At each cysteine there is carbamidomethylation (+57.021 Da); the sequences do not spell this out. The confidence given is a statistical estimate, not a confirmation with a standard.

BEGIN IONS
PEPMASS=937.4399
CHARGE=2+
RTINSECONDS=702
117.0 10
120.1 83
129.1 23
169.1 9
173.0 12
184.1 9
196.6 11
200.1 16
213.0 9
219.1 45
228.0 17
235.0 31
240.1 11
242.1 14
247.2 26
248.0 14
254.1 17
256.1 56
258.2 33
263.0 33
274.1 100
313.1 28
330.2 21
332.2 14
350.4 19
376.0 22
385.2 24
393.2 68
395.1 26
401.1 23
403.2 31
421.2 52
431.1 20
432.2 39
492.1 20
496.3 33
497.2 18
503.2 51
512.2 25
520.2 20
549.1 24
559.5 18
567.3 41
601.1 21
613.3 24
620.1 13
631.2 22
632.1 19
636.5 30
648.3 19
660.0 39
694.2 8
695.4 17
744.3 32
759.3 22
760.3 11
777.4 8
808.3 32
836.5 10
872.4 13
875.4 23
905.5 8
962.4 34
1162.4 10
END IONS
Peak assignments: 120.1: immonium F, 129.1: y1-H2O, 256.1: b3-H2O, 274.1: b3, 393.2: a4, 395.1: y3, 403.2: b4-H2O, 421.2: b4, 496.3: y4, 520.2: b5, 567.3: y5, 631.2: b6-NH3, 648.3: b6, 695.4: y6, 759.3: b7-H2O, 777.4: b7, 808.3: y7
Candidate: ASDFVQEASMLQATM(+15.99)TK
Certainty: confident, 99%
Lower-ranked matches: n/a
Chemical formula: C78H128N20O29S2
Precursor mass error: +2.9 ppm
Intensity explained: 40%
Neutral mass: 1872.865 Da
Stretches of unproven order: A1-D3, A8-M10, M15-K17

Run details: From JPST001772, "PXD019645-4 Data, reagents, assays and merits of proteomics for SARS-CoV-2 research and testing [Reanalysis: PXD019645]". Proteins were digested with trypsin. The experiment used Orbitrap Fusion Lumos as its mass spectrometer. Expect fragment mass errors of up to 0.5 m/z.